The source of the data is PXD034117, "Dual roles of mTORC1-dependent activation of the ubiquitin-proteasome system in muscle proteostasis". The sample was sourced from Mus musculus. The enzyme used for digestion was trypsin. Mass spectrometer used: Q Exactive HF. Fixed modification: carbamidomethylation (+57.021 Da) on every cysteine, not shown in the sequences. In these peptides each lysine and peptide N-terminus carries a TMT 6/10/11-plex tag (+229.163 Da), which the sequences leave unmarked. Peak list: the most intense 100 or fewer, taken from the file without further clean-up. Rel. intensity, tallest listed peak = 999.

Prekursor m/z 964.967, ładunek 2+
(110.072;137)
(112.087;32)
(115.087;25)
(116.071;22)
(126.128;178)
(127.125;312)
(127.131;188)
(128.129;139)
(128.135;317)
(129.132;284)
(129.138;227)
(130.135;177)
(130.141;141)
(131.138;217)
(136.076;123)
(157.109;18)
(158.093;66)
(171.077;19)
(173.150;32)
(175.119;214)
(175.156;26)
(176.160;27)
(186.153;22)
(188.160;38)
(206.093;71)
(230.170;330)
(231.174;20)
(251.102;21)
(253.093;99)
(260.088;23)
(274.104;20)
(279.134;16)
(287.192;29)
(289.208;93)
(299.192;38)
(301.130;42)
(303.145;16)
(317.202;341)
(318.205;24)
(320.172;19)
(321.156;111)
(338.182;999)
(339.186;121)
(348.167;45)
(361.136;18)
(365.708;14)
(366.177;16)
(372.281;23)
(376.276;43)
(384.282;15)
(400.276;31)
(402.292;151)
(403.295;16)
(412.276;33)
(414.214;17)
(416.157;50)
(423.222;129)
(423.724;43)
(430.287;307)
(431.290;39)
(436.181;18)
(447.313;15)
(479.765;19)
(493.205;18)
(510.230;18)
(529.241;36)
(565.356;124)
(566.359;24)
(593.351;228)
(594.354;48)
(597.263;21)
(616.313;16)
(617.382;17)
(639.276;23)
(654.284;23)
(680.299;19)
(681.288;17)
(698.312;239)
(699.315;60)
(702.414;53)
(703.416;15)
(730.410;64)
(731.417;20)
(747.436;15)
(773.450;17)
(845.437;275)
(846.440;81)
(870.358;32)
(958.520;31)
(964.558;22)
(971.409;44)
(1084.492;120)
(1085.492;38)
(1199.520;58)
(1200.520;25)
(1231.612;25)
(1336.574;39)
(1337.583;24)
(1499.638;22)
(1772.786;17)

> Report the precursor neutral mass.
Take the m/z, subtract 1.00728, multiply what remains by 2, and you get 1927.919 Da.

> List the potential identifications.
SLYHDITGDTSGDYR (confidence 99%)

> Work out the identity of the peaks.
110.072 is immonium H, 112.087 is immonium R-NH3, 126.128 is reporter, 127.125 is reporter, 127.131 is reporter, 128.129 is reporter, 128.135 is reporter, 129.132 is reporter, 129.138 is reporter, 130.135 is reporter, 130.141 is reporter, 131.138 is reporter, 136.076 is immonium Y, 157.109 is y1-H2O, 158.093 is y1-NH3, 175.119 is y1, 230.170 is whole tag, 231.174 is whole tag M+1, 253.093 is int HD, 260.088 is int SGD, 274.104 is int TGD, 289.208 is a1, 301.130 is int YH, 317.202 is b1, 318.205 is b1 M+1, 320.172 is y2-H2O, 321.156 is y2-NH3, 338.182 is y2, 339.186 is y2 M+1, 361.136 is int GDTS, 366.177 is int HDI, 402.292 is a2, 403.295 is a2 M+1, 412.276 is b2-H2O, 414.214 is int LYH, 416.157 is int YHD, 430.287 is b2, 431.290 is b2 M+1, 436.181 is y3-NH3, 493.205 is y4-NH3, 510.230 is y4, 529.241 is int LYHD, 565.356 is a3, 566.359 is a3 M+1, 593.351 is b3, 594.354 is b3 M+1, 597.263 is y5, 616.313 is b9++, 680.299 is y6-H2O, 681.288 is y6-NH3, 698.312 is y6, 699.315 is y6 M+1, 702.414 is a4, 703.416 is a4 M+1, 730.410 is b4, 731.417 is b4 M+1, 845.437 is b5, 846.440 is b5 M+1, 870.358 is y8, 958.520 is b6, 971.409 is y9, 1084.492 is y10, 1085.492 is y10 M+1, 1199.520 is y11, 1200.520 is y11 M+1, 1231.612 is b9, 1336.574 is y12, 1337.583 is y12 M+1, 1499.638 is y13

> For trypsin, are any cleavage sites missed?
None present.

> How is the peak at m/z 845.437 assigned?
m/z 845.437 = b5; the first 5 residues (SLYHD), charge 1+.

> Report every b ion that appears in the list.
b1, b2, b3, b4, b5, b6 and b9.